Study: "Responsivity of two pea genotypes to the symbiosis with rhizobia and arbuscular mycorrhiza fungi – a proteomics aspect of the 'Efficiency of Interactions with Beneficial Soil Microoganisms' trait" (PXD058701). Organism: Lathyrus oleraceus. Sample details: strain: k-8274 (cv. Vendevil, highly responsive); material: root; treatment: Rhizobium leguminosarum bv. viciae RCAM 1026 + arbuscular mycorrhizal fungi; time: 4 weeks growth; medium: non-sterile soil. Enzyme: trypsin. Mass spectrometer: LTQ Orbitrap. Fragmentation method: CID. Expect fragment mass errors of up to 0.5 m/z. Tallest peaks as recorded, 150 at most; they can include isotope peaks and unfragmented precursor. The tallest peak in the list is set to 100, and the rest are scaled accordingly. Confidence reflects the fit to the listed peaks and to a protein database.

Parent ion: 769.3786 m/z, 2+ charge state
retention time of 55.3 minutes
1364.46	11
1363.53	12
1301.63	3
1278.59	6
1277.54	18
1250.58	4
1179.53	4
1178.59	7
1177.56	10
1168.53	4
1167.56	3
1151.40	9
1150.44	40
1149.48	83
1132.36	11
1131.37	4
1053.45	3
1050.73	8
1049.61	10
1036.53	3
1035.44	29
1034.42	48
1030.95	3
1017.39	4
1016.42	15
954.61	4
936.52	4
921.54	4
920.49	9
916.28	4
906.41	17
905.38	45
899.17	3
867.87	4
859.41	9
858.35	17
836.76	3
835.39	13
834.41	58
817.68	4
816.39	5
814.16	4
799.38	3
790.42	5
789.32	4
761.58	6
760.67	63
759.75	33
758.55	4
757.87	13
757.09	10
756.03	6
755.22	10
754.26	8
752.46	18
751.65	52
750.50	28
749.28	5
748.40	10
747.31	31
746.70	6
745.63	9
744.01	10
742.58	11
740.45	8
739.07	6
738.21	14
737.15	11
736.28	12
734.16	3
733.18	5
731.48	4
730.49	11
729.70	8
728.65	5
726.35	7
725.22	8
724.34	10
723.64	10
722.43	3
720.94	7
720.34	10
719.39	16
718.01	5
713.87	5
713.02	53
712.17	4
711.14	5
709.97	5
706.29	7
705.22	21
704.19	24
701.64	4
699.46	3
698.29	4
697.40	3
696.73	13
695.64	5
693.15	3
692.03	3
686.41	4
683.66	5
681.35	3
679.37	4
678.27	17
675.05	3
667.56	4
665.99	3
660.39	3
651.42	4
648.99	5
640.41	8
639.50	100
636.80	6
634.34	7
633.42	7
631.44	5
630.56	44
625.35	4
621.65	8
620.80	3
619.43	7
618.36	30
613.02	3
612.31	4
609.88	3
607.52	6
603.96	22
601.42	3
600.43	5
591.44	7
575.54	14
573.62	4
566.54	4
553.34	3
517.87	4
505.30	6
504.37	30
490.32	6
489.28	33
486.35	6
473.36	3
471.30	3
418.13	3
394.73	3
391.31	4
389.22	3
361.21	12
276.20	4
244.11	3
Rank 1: IFKDEASEEKGER (confidence 99%)
Modified residues: none
Molecular formula: C65H104N18O25
Monoisotopic mass: 1536.7420 Da
Matched intensity: 48%
Backbone bonds with an ion: 11 of 12
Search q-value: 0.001
From protein: CCT-beta (KIW84_034237, A0A9D4XY30)
Location: 6-18
Protein's organism: Pisum sativum
Measured neutral mass: 1536.743 Da
What each peak is: 639.50 y11^2+, 1149.48 y10, 760.67 precursor-H2O^2+, 834.41 y7, 713.02 y12^2+, 1034.42 y9, 905.38 y8, 1150.44 y10 M+1, 489.28 y4, 747.31 y6, 618.36 y5, 504.37 b4, 1035.44 y9 M+1, 1277.54 y11, 906.41 y8 M+1, 1016.42 y9-H2O, 835.39 y7 M+1, 1363.53 b12, 361.21 a3 or y3, 1364.46 b12 M+1, 1177.56 b10, 748.40 y6 M+1, 920.49 b8, 619.43 y5 M+1, 1178.59 b10 M+1, 1278.59 y11 M+1, 505.30 b4 M+1, 490.32 y4 M+1, 816.39 y7-H2O, 686.41 b6-H2O, 921.54 b8 M+1, 389.22 b3